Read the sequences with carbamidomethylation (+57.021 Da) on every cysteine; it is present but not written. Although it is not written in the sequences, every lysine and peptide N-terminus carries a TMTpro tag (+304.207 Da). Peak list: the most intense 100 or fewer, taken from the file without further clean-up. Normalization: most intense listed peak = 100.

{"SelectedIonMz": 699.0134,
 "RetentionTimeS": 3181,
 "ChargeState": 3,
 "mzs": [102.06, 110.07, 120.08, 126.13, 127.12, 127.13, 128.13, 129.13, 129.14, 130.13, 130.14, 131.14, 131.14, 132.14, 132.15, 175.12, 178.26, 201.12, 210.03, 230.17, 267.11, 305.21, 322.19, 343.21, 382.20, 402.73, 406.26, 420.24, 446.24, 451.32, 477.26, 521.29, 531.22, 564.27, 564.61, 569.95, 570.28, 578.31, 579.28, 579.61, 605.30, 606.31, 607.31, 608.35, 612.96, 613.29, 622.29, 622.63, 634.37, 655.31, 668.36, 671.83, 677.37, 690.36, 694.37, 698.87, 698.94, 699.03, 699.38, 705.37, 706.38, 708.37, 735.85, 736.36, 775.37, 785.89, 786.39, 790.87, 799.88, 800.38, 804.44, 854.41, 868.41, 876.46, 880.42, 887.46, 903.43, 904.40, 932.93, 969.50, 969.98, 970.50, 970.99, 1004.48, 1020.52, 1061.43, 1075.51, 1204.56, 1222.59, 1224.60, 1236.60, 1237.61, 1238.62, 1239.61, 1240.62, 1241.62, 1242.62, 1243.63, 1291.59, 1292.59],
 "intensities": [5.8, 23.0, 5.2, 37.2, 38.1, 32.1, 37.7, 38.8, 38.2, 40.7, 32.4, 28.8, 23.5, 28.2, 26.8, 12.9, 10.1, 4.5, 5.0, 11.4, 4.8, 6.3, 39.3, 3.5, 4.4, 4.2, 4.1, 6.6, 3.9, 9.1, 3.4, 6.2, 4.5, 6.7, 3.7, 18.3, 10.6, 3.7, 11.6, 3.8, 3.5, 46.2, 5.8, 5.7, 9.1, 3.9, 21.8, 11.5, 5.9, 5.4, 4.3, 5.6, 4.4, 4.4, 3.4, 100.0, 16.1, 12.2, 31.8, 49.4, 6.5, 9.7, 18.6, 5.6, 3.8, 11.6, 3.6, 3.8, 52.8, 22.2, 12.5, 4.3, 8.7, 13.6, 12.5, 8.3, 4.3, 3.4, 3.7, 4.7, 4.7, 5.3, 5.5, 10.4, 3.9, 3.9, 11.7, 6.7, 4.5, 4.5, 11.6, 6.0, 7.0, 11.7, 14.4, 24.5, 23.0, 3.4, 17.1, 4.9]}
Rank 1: DGEVVSEATQQQHEVL + a sodium ion in place of a proton (+21.982 Da) (site open)
Confidence in the match: fairly high
Protein: Desmin (Des, P31001)
Taxon: Mus musculus
Matched peaks: 102.06 imm E, 110.07 imm H, 126.13 reporter ion, 127.12 reporter ion, 127.13 reporter ion, 128.13 reporter ion, 129.13 reporter ion, 129.14 reporter ion, 130.13 reporter ion, 130.14 reporter ion, 131.14 reporter ion, 131.14 reporter ion, 132.14 reporter ion, 132.15 reporter ion, 305.21 intact tag, 382.20 y3, 420.24 b1, 477.26 b2, 578.31 a3, 606.31 b3, 607.31 b3 isotope, 677.37 a4, 705.37 b4, 706.38 b4 isotope, 775.37 y6, 804.44 b5, 903.43 y7, 932.93 b14++, 1004.48 y8, 1020.52 b7, 1075.51 y9, 1204.56 y10, 1291.59 y11, 1292.59 y11 isotope

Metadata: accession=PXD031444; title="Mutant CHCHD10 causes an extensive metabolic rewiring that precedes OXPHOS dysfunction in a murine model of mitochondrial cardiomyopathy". The sample under study is from Mus musculus. Sample details: material: heart. Cleaved with trypsin. Mass spectrometer Orbitrap Fusion Lumos, fragmentation HCD.